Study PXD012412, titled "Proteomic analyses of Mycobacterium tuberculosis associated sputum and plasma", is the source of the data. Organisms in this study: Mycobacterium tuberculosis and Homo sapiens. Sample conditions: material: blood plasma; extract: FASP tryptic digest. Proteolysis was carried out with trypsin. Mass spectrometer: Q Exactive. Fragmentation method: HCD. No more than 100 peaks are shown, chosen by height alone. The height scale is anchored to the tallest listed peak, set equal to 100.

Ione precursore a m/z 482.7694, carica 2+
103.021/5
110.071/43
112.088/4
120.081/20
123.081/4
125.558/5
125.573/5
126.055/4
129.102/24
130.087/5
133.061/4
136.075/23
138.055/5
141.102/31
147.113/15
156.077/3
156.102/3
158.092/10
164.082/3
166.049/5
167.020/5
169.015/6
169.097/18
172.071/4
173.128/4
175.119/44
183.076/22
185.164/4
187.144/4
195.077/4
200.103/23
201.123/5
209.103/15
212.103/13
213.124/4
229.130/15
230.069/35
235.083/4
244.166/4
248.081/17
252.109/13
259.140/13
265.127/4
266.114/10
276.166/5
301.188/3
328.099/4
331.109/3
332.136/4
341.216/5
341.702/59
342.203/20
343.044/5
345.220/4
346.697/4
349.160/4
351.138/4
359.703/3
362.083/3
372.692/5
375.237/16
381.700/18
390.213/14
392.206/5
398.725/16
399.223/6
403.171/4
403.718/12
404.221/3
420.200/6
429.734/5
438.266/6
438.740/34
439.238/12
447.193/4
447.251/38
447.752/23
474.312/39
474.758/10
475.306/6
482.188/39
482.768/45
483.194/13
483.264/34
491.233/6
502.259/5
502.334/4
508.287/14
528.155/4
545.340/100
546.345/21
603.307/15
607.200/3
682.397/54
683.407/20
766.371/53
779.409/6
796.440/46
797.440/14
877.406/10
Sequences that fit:
1) APNHAVVTR	very strong, 99%
Chemical formula: C41H69N15O12
Calculated mass: 963.5250 Da
Error: -0.8 ppm
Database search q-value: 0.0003
Protein: Serotransferrin (TF, P02787)
Protein's organism: Homo sapiens
Measured neutral mass: 963.524 Da
Order not fixed by the main ion series: none
Ions assigned: immonium H = 110.071, immonium R-NH3 = 112.088, a2 = 141.102, y1-NH3 = 158.092, b2 = 169.097, internal-VT-CO = 173.128, y1 = 175.119, internal-VT = 201.123, internal-HA = 209.103, internal-PN = 212.103, internal-NH = 252.109, y2-NH3 = 259.140, b3-H2O = 265.127, b3-NH3 = 266.114, y2 = 276.166, y6++ = 341.702, y6++ isotope = 342.203, internal-PNH = 349.160, y3 = 375.237, y7-NH3++ = 390.213, a4 = 392.206, y7++ = 398.725, y7++ isotope = 399.223, b4-NH3 = 403.171, b4 = 420.200, y8-NH3++ = 438.740, y8-NH3++ isotope = 439.238, y8++ = 447.251, y8++ isotope = 447.752, prec++ = 482.768, b5 = 491.233, y5 = 545.340, y5 isotope = 546.345, y6 = 682.397, y6 isotope = 683.407, y7-NH3 = 779.409, y7 = 796.440, y7 isotope = 797.440